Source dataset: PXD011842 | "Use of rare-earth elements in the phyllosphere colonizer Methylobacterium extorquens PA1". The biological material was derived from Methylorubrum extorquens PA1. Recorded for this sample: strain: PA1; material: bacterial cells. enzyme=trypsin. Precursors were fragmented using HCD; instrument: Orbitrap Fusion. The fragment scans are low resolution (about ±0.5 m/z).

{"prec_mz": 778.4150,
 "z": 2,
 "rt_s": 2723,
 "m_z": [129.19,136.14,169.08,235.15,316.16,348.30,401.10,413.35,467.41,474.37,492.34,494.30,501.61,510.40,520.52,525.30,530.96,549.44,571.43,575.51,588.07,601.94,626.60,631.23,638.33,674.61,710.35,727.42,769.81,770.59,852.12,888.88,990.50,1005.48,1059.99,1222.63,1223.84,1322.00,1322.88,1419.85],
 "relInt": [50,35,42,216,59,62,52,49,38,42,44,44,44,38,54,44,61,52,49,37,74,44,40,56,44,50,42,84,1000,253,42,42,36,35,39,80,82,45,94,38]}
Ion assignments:
y(4)+: 474.37
y(5)+ +T: 575.51
y(6)+ +V: 674.61
y(11)+: 1222.63
y(12)+ +V: 1322.00
b(2)+ +HP: 235.15
b(3)-H2O+: 316.16
prec-H2O++: 769.81
immonium Y: 136.14
Sequences that fit: {"HPVYAQADVTVLSR": 0.99}
Calculated monoisotopic mass: 1554.8154 Da | Precursor error: +0.0 ppm | Explained intensity: 47% | Bonds covered: 5 of 13 | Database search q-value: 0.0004 | Neutral mass: 1554.815 Da | Stretches of unproven order: H1-P2, Y4-D8, V11-R14